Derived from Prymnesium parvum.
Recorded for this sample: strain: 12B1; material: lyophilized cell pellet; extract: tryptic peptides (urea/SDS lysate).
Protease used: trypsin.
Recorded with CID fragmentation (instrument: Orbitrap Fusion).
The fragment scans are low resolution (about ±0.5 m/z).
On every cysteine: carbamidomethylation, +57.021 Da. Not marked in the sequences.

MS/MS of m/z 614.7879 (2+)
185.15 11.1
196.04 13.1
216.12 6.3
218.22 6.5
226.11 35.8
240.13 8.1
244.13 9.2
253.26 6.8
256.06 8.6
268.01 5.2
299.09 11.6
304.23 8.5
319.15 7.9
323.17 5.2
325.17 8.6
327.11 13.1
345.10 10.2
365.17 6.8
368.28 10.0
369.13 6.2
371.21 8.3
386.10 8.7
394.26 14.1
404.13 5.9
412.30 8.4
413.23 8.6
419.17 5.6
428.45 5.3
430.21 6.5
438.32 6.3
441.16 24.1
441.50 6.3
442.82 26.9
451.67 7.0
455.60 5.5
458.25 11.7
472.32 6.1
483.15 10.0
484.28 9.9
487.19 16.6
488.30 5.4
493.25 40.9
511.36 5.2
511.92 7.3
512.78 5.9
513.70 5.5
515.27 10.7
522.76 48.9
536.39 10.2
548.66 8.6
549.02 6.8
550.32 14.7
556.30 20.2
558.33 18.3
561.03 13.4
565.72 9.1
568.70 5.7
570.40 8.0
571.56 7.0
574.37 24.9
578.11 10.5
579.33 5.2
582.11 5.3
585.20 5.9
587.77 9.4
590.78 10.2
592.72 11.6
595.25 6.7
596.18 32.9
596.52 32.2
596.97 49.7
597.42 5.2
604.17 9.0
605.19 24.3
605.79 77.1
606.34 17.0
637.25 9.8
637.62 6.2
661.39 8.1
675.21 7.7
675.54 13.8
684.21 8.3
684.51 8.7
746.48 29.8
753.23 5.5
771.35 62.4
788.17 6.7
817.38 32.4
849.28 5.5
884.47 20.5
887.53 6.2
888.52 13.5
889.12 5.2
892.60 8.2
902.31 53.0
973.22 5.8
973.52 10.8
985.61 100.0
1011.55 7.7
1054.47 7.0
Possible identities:
* LAAAMSQDHER (prob. 0.99)
Modified residues: none
Elemental formula: C49H81N17O18S
Calculated mass: 1227.5666 Da
Precursor error: -4.4 ppm
Share of listed intensity explained: 30%
Bonds covered: 10 of 10
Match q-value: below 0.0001
Protein: Ceramide glucosyltransferase (AB1Y20_020875, A0AB34JWH2)
Location: 93-103
Organism: Prymnesium parvum
Neutral mass: 1227.561 Da
Identified fragments:
- b2, 185.15
- b3, 256.06
- a4, 299.09
- y2, 304.23
- b4, 327.11
- a5, 430.21
- y3, 441.16
- b5, 458.25
- y8 2+, 487.19
- y9 2+, 522.76
- y4, 556.30
- y10 2+, 558.33
- prec-H2O 2+, 605.79
- y5, 684.21
- y6-H2O, 753.23
- y6, 771.35
- y7, 902.31
- y8, 973.52
- b10, 1054.47